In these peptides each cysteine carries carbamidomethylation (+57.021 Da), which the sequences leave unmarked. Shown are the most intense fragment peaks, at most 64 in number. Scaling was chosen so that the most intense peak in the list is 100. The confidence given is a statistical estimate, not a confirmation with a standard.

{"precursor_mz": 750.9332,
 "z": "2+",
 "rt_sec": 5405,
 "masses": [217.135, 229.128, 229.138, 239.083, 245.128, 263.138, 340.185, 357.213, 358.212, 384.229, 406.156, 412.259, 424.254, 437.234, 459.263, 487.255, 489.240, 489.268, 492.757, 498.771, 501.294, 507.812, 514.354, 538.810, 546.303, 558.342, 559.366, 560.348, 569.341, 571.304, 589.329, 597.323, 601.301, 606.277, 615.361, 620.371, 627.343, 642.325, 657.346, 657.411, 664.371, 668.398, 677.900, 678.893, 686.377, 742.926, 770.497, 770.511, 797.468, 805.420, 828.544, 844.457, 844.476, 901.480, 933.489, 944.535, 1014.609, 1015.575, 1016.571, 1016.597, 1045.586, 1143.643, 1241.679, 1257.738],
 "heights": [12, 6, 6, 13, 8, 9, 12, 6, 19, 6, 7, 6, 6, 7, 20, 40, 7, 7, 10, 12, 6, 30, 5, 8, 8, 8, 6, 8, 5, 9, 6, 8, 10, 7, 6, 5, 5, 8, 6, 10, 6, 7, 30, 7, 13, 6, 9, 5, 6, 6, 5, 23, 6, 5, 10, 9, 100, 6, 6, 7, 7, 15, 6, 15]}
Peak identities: y5 at 558.342 | y6 +V at 657.411 | y7 +L at 770.497 | y9 +PF at 1014.609 | y9^2 at 507.812 | y10 +E at 1143.643 | b2 +FP at 245.128 | b3 +L at 358.212 | b4 +E at 487.255 | b7 +PFL at 844.457 | y2-17 at 229.128 | y11-17^2 at 620.371 | y12-18^2 at 668.398 | a2 at 217.135 | a4 at 459.263 | internal PLE at 340.185 | internal LVQA at 412.259
Ranking:
1. FPLEPFLVQAIAR	0.98
Modifications: none; Precursor error: +1.2 ppm; Bond coverage: 6 of 12; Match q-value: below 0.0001

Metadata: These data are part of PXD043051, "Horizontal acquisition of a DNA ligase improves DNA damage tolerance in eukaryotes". The sample derives from Adineta vaga. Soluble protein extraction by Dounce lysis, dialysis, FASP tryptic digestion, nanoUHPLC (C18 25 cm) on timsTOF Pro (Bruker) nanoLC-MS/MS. Protease for the digest: trypsin. The peptides were measured on timsTOF Pro.